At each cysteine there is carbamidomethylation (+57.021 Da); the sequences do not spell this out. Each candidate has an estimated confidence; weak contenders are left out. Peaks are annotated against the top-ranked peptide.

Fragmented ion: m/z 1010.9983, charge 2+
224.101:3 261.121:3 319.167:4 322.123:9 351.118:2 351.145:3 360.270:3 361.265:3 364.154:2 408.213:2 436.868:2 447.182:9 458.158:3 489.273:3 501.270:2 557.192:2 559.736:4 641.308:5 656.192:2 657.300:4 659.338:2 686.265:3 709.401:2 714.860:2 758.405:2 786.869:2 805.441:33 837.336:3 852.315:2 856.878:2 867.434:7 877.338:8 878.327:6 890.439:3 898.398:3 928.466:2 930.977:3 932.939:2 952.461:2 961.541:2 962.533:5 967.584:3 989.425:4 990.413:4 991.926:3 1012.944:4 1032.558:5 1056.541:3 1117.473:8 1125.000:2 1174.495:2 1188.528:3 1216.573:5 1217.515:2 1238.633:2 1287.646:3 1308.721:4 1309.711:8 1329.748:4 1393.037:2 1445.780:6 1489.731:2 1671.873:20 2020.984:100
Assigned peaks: 805.44 is y7 | 961.54 is y9 | 1032.56 is y10 | 1308.72 is y12 | 1445.78 is y13 | 1671.87 is y15 | 989.43 is b7 | 1117.47 is b9 | 657.30 is b11^2+ | 322.12 is a2 | 2020.98 is prec | 659.34 is int PYGELV
Sequence: (+26.02)-CYPEHYIAGVPYGELVK (prob. 65%) / something else (prob. 35%)
Precursor neutral mass: 2019.982 Da

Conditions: Organism(s): Mus musculus. Experimental condition: material: sperm from caudal epididymis; time: 8 weeks old; multiplexed genotypes: Tmem232 knockout and wild type. Digested with trypsin. Source instrument: timsTOF Pro. The peak lists were processed by MaxQuant, which moves fragments of known charge to their 1+ m/z.